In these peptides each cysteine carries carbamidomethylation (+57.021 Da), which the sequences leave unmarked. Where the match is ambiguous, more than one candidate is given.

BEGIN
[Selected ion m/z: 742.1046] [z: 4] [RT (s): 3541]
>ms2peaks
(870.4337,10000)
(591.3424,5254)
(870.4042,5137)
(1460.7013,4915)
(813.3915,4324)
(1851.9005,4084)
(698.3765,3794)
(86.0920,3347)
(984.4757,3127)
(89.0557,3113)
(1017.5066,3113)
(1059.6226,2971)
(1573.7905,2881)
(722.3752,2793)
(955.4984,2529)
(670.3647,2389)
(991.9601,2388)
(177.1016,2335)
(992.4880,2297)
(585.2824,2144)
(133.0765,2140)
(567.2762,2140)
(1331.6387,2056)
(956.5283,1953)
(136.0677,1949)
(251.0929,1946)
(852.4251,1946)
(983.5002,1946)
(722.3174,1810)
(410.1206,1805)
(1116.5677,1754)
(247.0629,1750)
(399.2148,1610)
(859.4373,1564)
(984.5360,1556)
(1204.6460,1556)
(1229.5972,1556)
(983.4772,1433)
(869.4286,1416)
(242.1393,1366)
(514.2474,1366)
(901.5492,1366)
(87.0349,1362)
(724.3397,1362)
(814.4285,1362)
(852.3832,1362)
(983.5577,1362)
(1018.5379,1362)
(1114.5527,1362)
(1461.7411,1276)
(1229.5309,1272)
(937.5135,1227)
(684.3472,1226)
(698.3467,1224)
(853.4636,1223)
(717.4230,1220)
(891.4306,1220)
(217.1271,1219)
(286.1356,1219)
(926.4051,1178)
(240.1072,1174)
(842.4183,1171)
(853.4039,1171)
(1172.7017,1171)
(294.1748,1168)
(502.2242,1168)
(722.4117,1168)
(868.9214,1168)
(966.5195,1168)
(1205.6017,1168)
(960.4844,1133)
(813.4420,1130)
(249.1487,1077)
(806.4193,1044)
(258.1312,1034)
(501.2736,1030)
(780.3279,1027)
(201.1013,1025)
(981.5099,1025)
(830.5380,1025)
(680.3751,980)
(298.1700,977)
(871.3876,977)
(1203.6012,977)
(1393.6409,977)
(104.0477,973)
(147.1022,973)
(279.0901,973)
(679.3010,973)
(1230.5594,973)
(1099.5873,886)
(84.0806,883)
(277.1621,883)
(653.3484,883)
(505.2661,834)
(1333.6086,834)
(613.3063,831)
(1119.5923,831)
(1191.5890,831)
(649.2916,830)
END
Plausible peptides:
- ELRDALN[Deamidated]GIMDYLQESVGTHMPSIFK (firm, 98%)
Error: -15.8 ppm | Intensity explained: 41% | Precursor neutral mass: 2964.389 Da
Fragment annotation: 294.1748 -> y2+, 591.3424 -> y5+, 722.3752 -> y6+, 859.4373 -> y7+, 960.4844 -> y8+, 1017.5066 -> y9+, 1116.5677 -> y10+, 1203.6012 -> y11+, 1460.7013 -> y13+, 1573.7905 -> y14+, 868.9214 -> y15++, 1851.9005 -> y16+, 991.9601 -> y17++, 514.2474 -> b4+, 585.2824 -> b5+, 698.3765 -> b6+, 813.3915 -> b7+, 870.4337 -> b8+, 983.5002 -> b9+, 1114.5527 -> b10+, 891.4306 -> b24+++, 842.4183 -> y7-NH3+, 567.2762 -> b5-H2O+, 680.3751 -> b6-H2O+, 852.4251 -> b8-H2O+, 853.4039 -> b8-NH3+, 286.1356 -> internal LN[Deamidated]G, 298.1700 -> internal PSI, 84.0806 -> imm(K-NH3), 869.4286 -> y15++ iso1

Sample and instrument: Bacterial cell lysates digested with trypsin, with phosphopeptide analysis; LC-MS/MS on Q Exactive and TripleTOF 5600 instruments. The sample: organism: Helicobacter pylori. Digestion of the proteins employed trypsin.